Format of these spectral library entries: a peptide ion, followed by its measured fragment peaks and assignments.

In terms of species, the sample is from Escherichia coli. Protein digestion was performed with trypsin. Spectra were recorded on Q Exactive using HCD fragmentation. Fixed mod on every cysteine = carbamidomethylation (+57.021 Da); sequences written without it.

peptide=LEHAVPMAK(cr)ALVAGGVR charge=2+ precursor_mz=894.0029
• moz 1407.818 | I 7 | label y14+
• moz 1336.779 | I 12 | label y13+
• moz 1237.711 | I 100 | label y12+
• moz 1140.650 | I 3 | label y11+
• moz 1009.618 | I 2 | label y10+
• moz 938.592 | I 3
• moz 773.450 | I 4 | label y15++ 13C
• moz 772.941 | I 3 | label y15++
• moz 742.459 | I 2 | label y8+
• moz 731.370 | I 6
• moz 691.420 | I 6
• moz 619.367 | I 2
• moz 550.299 | I 30 | label b5+
• moz 532.293 | I 2 | label b5-H2O+
• moz 529.318 | I 3
• moz 522.305 | I 12 | label a5+
• moz 465.209 | I 4
• moz 459.269 | I 3 | label y5+
• moz 451.230 | I 46 | label b4+
• moz 437.215 | I 6 | label int(EHAV)
• moz 423.235 | I 7 | label a4+
• moz 421.256 | I 2
• moz 380.193 | I 25 | label b3+
• moz 366.140 | I 14
• moz 362.181 | I 4 | label b3-H2O+
• moz 343.234 | I 12
• moz 338.146 | I 5 | label int(EHA)
• moz 321.195 | I 4
• moz 311.173 | I 2
• moz 308.172 | I 12 | label int(HAV)
• moz 292.170 | I 12
• moz 290.161 | I 9
• moz 280.176 | I 1
• moz 278.155 | I 2
• moz 267.110 | I 3 | label int(EH)
• moz 266.150 | I 1
• moz 260.108 | I 1
• moz 215.141 | I 3 | label a2+
• moz 209.104 | I 18 | label int(HA)
• moz 201.124 | I 1
• moz 200.140 | I 2
• moz 185.166 | I 2
• moz 181.108 | I 4 | label int(HA-CO)
• moz 175.119 | I 8 | label y1+
• moz 169.134 | I 3
• moz 163.112 | I 40
• moz 159.092 | I 2
• moz 158.094 | I 1 | label y1-NH3+
• moz 156.077 | I 2
• moz 152.107 | I 38
• moz 147.113 | I 5
• moz 137.637 | I 3
• moz 137.626 | I 1
• moz 137.526 | I 5
• moz 137.514 | I 3
• moz 136.076 | I 3
• moz 135.081 | I 3
• moz 130.086 | I 3
• moz 129.102 | I 9
• moz 120.081 | I 7
• moz 110.072 | I 21 | label immonium H
• moz 107.050 | I 5
• moz 102.056 | I 1 | label immonium E
• moz 101.071 | I 2
ID confidence: almost certain

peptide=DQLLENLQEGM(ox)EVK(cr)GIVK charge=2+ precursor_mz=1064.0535
• moz 1685.859 | I 5
• moz 1657.850 | I 6 | label y14+
• moz 1640.828 | I 3 | label y14-NH3+
• moz 1593.853 | I 6 | label y14-CH4SO+
• moz 1528.801 | I 9 | label y13+
• moz 1464.809 | I 6 | label y13-CH4SO+
• moz 1414.764 | I 6 | label y12+
• moz 1350.764 | I 4 | label y12-CH4SO+
• moz 1301.678 | I 12 | label y11+
• moz 1284.653 | I 9 | label y11-NH3+
• moz 1237.678 | I 7 | label y11-CH4SO+
• moz 1220.655 | I 6
• moz 1173.621 | I 14 | label y10+
• moz 1155.599 | I 3 | label y10-H2O+
• moz 1109.622 | I 10 | label y10-CH4SO+
• moz 1044.577 | I 17 | label y9+
• moz 987.556 | I 3 | label y8+
• moz 980.578 | I 12 | label y9-CH4SO+
• moz 840.524 | I 5 | label y7+
• moz 826.431 | I 12 | label b7+
• moz 809.408 | I 4 | label b7-NH3+
• moz 713.348 | I 5 | label b6+
• moz 711.480 | I 7 | label y6+
• moz 696.320 | I 8 | label b6-NH3+
• moz 668.322 | I 3
• moz 612.408 | I 24 | label y5+
• moz 599.305 | I 8 | label b5+
• moz 582.277 | I 3 | label b5-NH3+
• moz 581.294 | I 4 | label b5-H2O+
• moz 486.219 | I 3
• moz 471.271 | I 3
• moz 470.261 | I 19 | label b4+
• moz 466.305 | I 3 | label int(VK(cr)GI)
• moz 453.235 | I 4 | label b4-NH3+
• moz 442.267 | I 4 | label a4+
• moz 425.239 | I 5 | label int(EVK(cr))
• moz 416.287 | I 29 | label y4+
• moz 367.234 | I 6 | label int(K(cr)GI)
• moz 357.177 | I 81 | label b3+
• moz 356.223 | I 4
• moz 341.218 | I 8
• moz 340.149 | I 5 | label b3-NH3+
• moz 339.167 | I 7 | label b3-H2O+
• moz 329.182 | I 4 | label a3+
• moz 312.156 | I 4
• moz 288.203 | I 3
• moz 246.181 | I 18 | label y2+
• moz 244.093 | I 100 | label b2+
• moz 243.133 | I 5 | label int(LE)
• moz 242.150 | I 12 | label int(QL)
• moz 227.175 | I 6 | label int(LL)
• moz 227.066 | I 6 | label b2-NH3+
• moz 226.083 | I 4 | label b2-H2O+
• moz 216.097 | I 3 | label a2+
• moz 199.181 | I 5 | label int(LL-CO)
• moz 152.107 | I 12
• moz 147.113 | I 11 | label y1+
• moz 136.076 | I 4
• moz 133.061 | I 11
• moz 130.086 | I 4 | label y1-NH3+
• moz 129.102 | I 10 | label y1-H2O+
• moz 129.066 | I 3
• moz 110.072 | I 3
• moz 101.071 | I 4 | label immonium Q
ID confidence: almost certain

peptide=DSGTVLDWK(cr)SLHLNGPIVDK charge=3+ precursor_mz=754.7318
• moz 1367.735 | I 6
• moz 1192.669 | I 14 | label y11+
• moz 992.552 | I 13 | label y9+
• moz 982.586 | I 6
• moz 969.536 | I 10
• moz 951.526 | I 6 | label y16++
• moz 901.993 | I 16 | label y15++
• moz 855.501 | I 15 | label y8+
• moz 854.511 | I 9
• moz 845.451 | I 15 | label y14++
• moz 787.938 | I 13 | label y13++
• moz 742.411 | I 11 | label y7+
• moz 699.457 | I 6
• moz 695.867 | I 8
• moz 695.375 | I 11
• moz 694.899 | I 8 | label y12++
• moz 658.390 | I 14
• moz 628.366 | I 9 | label y6+
• moz 600.384 | I 12
• moz 571.336 | I 7
• moz 545.304 | I 28
• moz 498.234 | I 6 | label int(DWK(cr))
• moz 474.268 | I 10
• moz 442.193 | I 16 | label b5-H2O+
• moz 416.261 | I 6
• moz 414.198 | I 9
• moz 383.207 | I 7 | label int(WK(cr))
• moz 361.208 | I 18 | label y3+
• moz 361.136 | I 19 | label b4+
• moz 345.224 | I 18
• moz 343.125 | I 43 | label b4-H2O+
• moz 325.115 | I 10
• moz 315.129 | I 10
• moz 262.140 | I 29 | label y2+
• moz 260.088 | I 7 | label b3+
• moz 256.144 | I 8
• moz 242.077 | I 20 | label b3-H2O+
• moz 240.134 | I 11
• moz 228.098 | I 7
• moz 215.139 | I 12
• moz 203.066 | I 20 | label b2+
• moz 201.124 | I 7 | label int(TV)
• moz 197.128 | I 13
• moz 187.144 | I 17
• moz 187.071 | I 7
• moz 185.165 | I 6
• moz 185.056 | I 18 | label b2-H2O+
• moz 175.119 | I 21
• moz 175.071 | I 25 | label a2+
• moz 173.129 | I 9 | label int(TV-CO)
• moz 169.134 | I 9
• moz 159.092 | I 24 | label immonium W
• moz 159.077 | I 7 | label int(GT)
• moz 152.107 | I 100
• moz 147.113 | I 21 | label y1+
• moz 142.123 | I 9
• moz 136.076 | I 9
• moz 131.082 | I 6 | label int(GT-CO)
• moz 130.086 | I 11 | label y1-NH3+
• moz 130.050 | I 10
• moz 129.102 | I 23 | label y1-H2O+
• moz 120.081 | I 19
• moz 110.072 | I 17 | label immonium H
• moz 102.055 | I 8
ID confidence: almost certain

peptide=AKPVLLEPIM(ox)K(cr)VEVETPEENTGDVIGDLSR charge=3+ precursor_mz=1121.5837
• moz 1731.803 | I 9 | label y16+
• moz 1602.766 | I 16 | label y15+
• moz 1501.713 | I 76 | label y14+
• moz 1275.614 | I 14 | label y12+
• moz 1146.574 | I 20 | label y11+
• moz 1125.673 | I 13
• moz 1108.643 | I 9 | label b10+
• moz 1032.532 | I 18 | label y10+
• moz 1010.522 | I 8
• moz 961.615 | I 9 | label b9+
• moz 931.485 | I 29 | label y9+
• moz 881.481 | I 13
• moz 863.451 | I 16
• moz 801.882 | I 11 | label y15++
• moz 782.412 | I 20 | label int(PIM(ox)K(cr)VE)
• moz 766.943 | I 12 | label b13++
• moz 759.437 | I 28 | label y7+
• moz 751.476 | I 30 | label b7+
• moz 751.360 | I 37 | label y14++
• moz 750.367 | I 55
• moz 742.852 | I 12 | label y14-NH3++
• moz 702.421 | I 10 | label b12++
• moz 698.446 | I 8
• moz 660.368 | I 32 | label y6+
• moz 653.373 | I 27 | label int(PIM(ox)K(cr)V)
• moz 652.886 | I 15 | label b11++
• moz 622.430 | I 19 | label b6+
• moz 621.324 | I 46
• moz 571.324 | I 13
• moz 554.301 | I 16 | label int(PIM(ox)K(cr))
• moz 552.338 | I 25 | label int(PVLLE)
• moz 547.285 | I 57 | label y5+
• moz 502.325 | I 13
• moz 490.257 | I 8 | label y4+
• moz 470.188 | I 10 | label int(PEEN)
• moz 442.231 | I 9
• moz 439.256 | I 24
• moz 423.297 | I 17 | label int(PVLL)
• moz 375.237 | I 39 | label y3+
• moz 373.281 | I 16
• moz 358.181 | I 11 | label int(PIM(ox))
• moz 356.146 | I 18 | label int(PEE)
• moz 344.163 | I 11 | label int(M(ox)K(cr))
• moz 326.171 | I 24
• moz 310.212 | I 33 | label int(PVL)
• moz 262.151 | I 16 | label y2+
• moz 229.118 | I 16 | label int(VE)
• moz 227.103 | I 23 | label int(EP)
• moz 212.103 | I 9
• moz 201.124 | I 8 | label int(LS)
• moz 200.139 | I 30 | label b2+
• moz 199.108 | I 15 | label int(TP)
• moz 197.129 | I 19 | label int(PV)
• moz 183.113 | I 11 | label b2-NH3+
• moz 175.119 | I 16 | label y1+
• moz 169.134 | I 24 | label int(PV-CO)
• moz 167.118 | I 10
• moz 152.107 | I 100
• moz 140.118 | I 11
• moz 136.076 | I 26
• moz 129.102 | I 78
• moz 124.740 | I 19
• moz 120.081 | I 21
• moz 110.072 | I 20
ID confidence: almost certain